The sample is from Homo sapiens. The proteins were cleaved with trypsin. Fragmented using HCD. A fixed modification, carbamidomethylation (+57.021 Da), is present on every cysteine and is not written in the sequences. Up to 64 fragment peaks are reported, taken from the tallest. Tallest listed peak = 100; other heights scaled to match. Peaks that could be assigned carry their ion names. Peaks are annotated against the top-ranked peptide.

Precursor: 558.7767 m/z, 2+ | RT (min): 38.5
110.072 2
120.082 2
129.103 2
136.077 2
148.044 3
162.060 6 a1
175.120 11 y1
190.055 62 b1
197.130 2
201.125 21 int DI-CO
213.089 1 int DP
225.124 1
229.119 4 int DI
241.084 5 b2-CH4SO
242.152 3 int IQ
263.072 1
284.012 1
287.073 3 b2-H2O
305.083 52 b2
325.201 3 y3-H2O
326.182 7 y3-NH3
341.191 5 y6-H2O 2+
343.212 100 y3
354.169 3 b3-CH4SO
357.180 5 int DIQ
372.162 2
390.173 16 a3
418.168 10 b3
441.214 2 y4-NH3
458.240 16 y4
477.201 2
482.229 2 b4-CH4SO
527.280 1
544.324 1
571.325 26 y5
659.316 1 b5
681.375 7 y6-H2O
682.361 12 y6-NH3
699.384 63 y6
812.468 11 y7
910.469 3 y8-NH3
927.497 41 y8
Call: [Acetyl]-M[Oxidation]DIQLDPAR [0.99]
Formula: C46H77N13O17S
Error: +9.6 ppm
Protein match: Aminopeptidase O (AOPEP, Q8N6M6)
Taxon: Homo sapiens